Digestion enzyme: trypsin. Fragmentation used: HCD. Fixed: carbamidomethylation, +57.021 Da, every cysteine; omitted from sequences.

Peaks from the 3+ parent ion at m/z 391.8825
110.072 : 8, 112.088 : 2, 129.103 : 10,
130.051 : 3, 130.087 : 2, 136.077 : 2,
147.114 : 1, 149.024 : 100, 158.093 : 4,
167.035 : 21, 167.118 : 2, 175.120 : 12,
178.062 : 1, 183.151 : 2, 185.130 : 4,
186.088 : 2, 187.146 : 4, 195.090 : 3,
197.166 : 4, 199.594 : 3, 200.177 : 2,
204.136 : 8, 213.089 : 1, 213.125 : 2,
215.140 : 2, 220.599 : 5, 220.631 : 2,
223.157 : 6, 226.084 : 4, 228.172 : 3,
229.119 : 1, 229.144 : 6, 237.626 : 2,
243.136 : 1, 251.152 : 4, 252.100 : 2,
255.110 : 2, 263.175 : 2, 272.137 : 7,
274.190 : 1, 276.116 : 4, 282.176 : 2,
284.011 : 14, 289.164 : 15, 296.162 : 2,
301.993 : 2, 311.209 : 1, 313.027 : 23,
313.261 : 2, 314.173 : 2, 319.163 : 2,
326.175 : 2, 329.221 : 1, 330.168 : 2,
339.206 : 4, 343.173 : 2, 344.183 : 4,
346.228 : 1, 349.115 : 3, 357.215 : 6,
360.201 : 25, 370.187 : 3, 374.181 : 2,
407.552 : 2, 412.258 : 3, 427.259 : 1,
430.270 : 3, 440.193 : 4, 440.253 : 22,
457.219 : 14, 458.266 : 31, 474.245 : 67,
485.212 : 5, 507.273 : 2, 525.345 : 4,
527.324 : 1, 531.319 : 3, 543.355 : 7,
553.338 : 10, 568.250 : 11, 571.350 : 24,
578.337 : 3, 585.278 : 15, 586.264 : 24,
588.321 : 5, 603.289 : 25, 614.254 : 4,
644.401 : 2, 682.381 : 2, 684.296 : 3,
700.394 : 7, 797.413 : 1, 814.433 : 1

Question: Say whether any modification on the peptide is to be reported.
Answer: Negative.

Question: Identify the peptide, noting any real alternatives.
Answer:
- KVETLENANR	secure

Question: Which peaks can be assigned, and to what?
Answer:
| m/z | ion |
|---|---|
| 474.245 | y4 |
| 458.266 | b4 |
| 360.201 | y3 |
| 603.289 | y5 |
| 586.264 | y5-NH3 |
| 571.350 | b5 |
| 440.253 | b4-H2O |
| 289.164 | y2 |
| 585.278 | y5-H2O |
| 457.219 | y4-NH3 |
| 175.120 | y1 |
| 553.338 | b5-H2O |
| 272.137 | y2-NH3 |
| 543.355 | a5 |
| 700.394 | b6 |
| 357.215 | b3 |
| 339.206 | b3-H2O |
| 158.093 | y1-NH3 |
| 344.183 | ETL internal |
| 187.146 | TL-CO internal |
| 430.270 | a4 |
| 228.172 | b2 |
| 343.173 | y3-NH3 |
| 186.088 | NA internal |
| 200.177 | a2 |
| 326.175 | ETL-H2O internal |
| 215.140 | TL internal |
| 330.168 | VET internal |
| 237.626 | y4++ |
| 682.381 | b6-H2O |
| 220.631 | b4-H2O++ |
| 112.088 | R-NH3 immonium |
| 329.221 | a3 |
| 229.119 | VE internal |
| 814.433 | b7 |
| 797.413 | b7-NH3 |
| 243.136 | LE internal |